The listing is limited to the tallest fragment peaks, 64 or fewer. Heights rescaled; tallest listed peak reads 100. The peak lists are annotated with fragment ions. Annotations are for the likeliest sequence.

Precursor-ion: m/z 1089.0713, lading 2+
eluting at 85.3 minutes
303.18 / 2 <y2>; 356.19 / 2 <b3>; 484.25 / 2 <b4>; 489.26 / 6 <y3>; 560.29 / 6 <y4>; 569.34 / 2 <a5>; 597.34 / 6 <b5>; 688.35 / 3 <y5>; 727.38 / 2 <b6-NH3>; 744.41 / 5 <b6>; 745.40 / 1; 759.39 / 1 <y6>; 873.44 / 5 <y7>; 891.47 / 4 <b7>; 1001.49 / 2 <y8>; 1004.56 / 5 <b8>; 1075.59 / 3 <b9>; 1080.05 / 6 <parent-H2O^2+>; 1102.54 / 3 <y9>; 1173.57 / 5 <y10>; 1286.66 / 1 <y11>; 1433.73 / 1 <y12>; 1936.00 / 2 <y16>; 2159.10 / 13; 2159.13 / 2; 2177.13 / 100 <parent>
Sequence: IQNQLFFIATQNAQAWQR
Estimated confidence: very high, 99%
PTMs: none
Molecular formula: C99H149N29O27
Calculated monoisotopic mass: 2176.1178 Da
Intensity explained: 92%
Bonds covered: 15 of 17
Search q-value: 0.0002
Measured neutral mass: 2176.128 Da
Residues the ladder does not order: I1-Q2, Q17-R18

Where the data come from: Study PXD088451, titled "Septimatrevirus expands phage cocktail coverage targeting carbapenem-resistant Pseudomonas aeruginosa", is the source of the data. Proteins were cut into peptides with trypsin. For these measurements the instrument was timsTOF HT.